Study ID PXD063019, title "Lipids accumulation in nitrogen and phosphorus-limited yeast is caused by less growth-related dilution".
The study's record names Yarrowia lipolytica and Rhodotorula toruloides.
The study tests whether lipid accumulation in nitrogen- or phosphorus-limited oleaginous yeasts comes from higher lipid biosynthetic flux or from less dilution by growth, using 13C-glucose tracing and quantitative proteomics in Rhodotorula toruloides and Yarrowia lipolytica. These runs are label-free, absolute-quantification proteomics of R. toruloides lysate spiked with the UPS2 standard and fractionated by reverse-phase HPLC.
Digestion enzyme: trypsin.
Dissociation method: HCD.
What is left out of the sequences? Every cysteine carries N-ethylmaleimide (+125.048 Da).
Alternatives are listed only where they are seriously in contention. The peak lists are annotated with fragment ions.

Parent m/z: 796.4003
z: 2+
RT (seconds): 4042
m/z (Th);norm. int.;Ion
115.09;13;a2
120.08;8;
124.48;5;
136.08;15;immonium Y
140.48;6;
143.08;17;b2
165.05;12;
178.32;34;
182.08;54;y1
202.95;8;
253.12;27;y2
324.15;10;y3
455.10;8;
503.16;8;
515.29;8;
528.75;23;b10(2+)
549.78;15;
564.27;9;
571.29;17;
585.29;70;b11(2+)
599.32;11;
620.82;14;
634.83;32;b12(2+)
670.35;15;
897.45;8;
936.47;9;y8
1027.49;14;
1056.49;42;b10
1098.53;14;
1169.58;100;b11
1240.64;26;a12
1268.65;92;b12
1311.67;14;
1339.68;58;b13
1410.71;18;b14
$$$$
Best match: AAGEDIVRDELVAAY
Match confidence: confident, 99%
Elemental formula: C69H110N18O25 | Error: -1.8 ppm | Bond coverage: 7 of 14 | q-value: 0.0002 | Precursor neutral mass: 1590.786 Da | Termini: one end was not made by the enzyme